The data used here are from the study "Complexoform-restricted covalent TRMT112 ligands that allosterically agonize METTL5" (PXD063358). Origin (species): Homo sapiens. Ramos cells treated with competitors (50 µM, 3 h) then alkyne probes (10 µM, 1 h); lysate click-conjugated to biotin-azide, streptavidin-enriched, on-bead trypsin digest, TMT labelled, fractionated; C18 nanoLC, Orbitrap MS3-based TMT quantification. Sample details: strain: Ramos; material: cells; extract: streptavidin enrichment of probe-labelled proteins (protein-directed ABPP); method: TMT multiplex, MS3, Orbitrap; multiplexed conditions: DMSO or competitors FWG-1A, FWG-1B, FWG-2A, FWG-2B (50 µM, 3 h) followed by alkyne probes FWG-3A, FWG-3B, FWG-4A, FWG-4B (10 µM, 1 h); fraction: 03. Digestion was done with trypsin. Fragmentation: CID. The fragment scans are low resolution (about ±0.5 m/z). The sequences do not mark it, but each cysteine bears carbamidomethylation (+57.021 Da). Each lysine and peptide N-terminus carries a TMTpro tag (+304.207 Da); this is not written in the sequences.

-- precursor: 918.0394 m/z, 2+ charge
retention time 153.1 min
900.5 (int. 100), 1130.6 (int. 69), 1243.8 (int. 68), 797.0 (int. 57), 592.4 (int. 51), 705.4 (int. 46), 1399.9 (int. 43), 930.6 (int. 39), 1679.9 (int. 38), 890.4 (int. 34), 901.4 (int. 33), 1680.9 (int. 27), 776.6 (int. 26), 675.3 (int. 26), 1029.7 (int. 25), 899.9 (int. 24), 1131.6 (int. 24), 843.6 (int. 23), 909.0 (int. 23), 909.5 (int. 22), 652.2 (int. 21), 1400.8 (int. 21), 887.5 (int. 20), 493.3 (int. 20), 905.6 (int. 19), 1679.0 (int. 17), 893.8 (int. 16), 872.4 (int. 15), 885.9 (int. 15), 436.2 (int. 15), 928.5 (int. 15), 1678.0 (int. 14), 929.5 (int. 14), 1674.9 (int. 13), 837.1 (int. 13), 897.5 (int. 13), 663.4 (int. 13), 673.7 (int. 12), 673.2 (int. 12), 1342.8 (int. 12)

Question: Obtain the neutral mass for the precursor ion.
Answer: Result 1834.064 Da; calc: (m/z − 1.00728) × 2.

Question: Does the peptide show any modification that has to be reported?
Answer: No, none to report.

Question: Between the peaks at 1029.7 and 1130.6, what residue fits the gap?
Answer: Spacing 100.9 -> threonine (T), residue mass 101.0.

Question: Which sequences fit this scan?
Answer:
- MGVITVSGLAGLVSAR | 0.99

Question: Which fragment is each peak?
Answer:
m/z 1130.6: y12
m/z 1243.8: y13
m/z 592.4: b3
m/z 705.4: b4
m/z 1399.9: y15
m/z 930.6: y10
m/z 1029.7: y11
m/z 1131.6: y12 iso1
m/z 843.6: y9
m/z 909.0: precursor-H2O++
m/z 1400.8: y15 iso1
m/z 887.5: b6-H2O
m/z 493.3: b2
m/z 905.6: b6
m/z 436.2: b1
m/z 1342.8: y14

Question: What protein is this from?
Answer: MICOS complex subunit MIC27 (APOOL, Q6UXV4), residues 115 to 130.

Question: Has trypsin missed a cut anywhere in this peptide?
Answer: No.